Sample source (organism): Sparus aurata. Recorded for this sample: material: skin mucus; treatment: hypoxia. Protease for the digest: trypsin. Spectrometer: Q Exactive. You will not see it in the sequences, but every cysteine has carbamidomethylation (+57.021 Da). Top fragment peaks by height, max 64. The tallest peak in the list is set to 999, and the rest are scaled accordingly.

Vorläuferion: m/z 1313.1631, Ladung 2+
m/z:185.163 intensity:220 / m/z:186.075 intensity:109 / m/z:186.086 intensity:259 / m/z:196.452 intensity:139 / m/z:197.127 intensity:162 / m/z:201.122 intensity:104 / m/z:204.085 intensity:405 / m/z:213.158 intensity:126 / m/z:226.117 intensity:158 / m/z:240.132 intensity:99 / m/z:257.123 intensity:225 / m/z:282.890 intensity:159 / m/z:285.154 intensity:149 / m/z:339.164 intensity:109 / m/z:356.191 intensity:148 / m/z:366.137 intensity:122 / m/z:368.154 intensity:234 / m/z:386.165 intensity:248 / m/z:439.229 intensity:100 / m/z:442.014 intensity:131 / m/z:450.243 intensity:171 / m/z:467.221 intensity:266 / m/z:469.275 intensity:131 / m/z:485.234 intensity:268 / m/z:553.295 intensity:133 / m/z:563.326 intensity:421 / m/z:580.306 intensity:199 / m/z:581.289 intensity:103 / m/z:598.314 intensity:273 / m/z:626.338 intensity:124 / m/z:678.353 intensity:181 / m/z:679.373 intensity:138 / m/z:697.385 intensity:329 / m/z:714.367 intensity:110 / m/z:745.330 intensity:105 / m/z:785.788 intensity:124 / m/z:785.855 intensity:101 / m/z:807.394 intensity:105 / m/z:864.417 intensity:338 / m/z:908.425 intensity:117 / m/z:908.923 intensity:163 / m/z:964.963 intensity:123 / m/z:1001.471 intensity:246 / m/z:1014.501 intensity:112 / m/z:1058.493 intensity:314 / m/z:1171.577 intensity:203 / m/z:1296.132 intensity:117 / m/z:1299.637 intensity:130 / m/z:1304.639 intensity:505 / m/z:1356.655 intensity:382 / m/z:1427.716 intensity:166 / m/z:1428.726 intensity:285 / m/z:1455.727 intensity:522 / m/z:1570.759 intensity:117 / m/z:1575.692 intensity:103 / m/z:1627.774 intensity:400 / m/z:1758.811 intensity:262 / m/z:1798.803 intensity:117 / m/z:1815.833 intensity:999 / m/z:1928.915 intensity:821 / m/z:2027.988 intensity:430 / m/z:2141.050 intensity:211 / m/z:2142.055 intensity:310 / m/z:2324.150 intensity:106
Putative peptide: EAGQVLVLGMGDVGQLGHGEDIFQR, high
Modifications: none
Formula: C113H181N33O37S
Calculated mass: 2624.3017 Da
Explained intensity: 73%
From protein: Regulator of chromosome condensation 1 (RCC1, A0A671W5U6)
Organism: Sparus aurata
Neutral mass: 2624.312 Da
Interpreted peaks:
m/z:185.163 intensity:220 ion:internal-VL-CO / m/z:186.075 intensity:109 ion:? / m/z:186.086 intensity:259 ion:internal-GQ / m/z:196.452 intensity:139 ion:? / m/z:197.127 intensity:162 ion:? / m/z:201.122 intensity:104 ion:? / m/z:204.085 intensity:405 ion:? / m/z:213.158 intensity:126 ion:internal-VL / m/z:226.117 intensity:158 ion:? / m/z:240.132 intensity:99 ion:? / m/z:257.123 intensity:225 ion:internal-AGQ / m/z:282.890 intensity:159 ion:? / m/z:285.154 intensity:149 ion:internal-GQV / m/z:339.164 intensity:109 ion:? / m/z:356.191 intensity:148 ion:internal-AGQV / m/z:366.137 intensity:122 ion:? / m/z:368.154 intensity:234 ion:b4-H2O / m/z:386.165 intensity:248 ion:b4 / m/z:439.229 intensity:100 ion:? / m/z:442.014 intensity:131 ion:? / m/z:450.243 intensity:171 ion:y3 / m/z:467.221 intensity:266 ion:b5-H2O / m/z:469.275 intensity:131 ion:? / m/z:485.234 intensity:268 ion:b5 / m/z:553.295 intensity:133 ion:? / m/z:563.326 intensity:421 ion:y4 / m/z:580.306 intensity:199 ion:b6-H2O / m/z:581.289 intensity:103 ion:b6-NH3 / m/z:598.314 intensity:273 ion:b6 / m/z:626.338 intensity:124 ion:? / m/z:678.353 intensity:181 ion:y5 / m/z:679.373 intensity:138 ion:b7-H2O / m/z:697.385 intensity:329 ion:b7 / m/z:714.367 intensity:110 ion:? / m/z:745.330 intensity:105 ion:? / m/z:785.788 intensity:124 ion:? / m/z:785.855 intensity:101 ion:? / m/z:807.394 intensity:105 ion:y6 / m/z:864.417 intensity:338 ion:y7 / m/z:908.425 intensity:117 ion:y17++ / m/z:908.923 intensity:163 ion:y17++ isotope / m/z:964.963 intensity:123 ion:y18++ / m/z:1001.471 intensity:246 ion:y8 / m/z:1014.501 intensity:112 ion:y19++ / m/z:1058.493 intensity:314 ion:y9 / m/z:1171.577 intensity:203 ion:y10 / m/z:1296.132 intensity:117 ion:? / m/z:1299.637 intensity:130 ion:y11 / m/z:1304.639 intensity:505 ion:precursor-NH3++ / m/z:1356.655 intensity:382 ion:y12 / m/z:1427.716 intensity:166 ion:? / m/z:1428.726 intensity:285 ion:? / m/z:1455.727 intensity:522 ion:y13 / m/z:1570.759 intensity:117 ion:y14 / m/z:1575.692 intensity:103 ion:? / m/z:1627.774 intensity:400 ion:y15 / m/z:1758.811 intensity:262 ion:y16 / m/z:1798.803 intensity:117 ion:y17-NH3 / m/z:1815.833 intensity:999 ion:y17 / m/z:1928.915 intensity:821 ion:y18 / m/z:2027.988 intensity:430 ion:y19 / m/z:2141.050 intensity:211 ion:? / m/z:2142.055 intensity:310 ion:? / m/z:2324.150 intensity:106 ion:?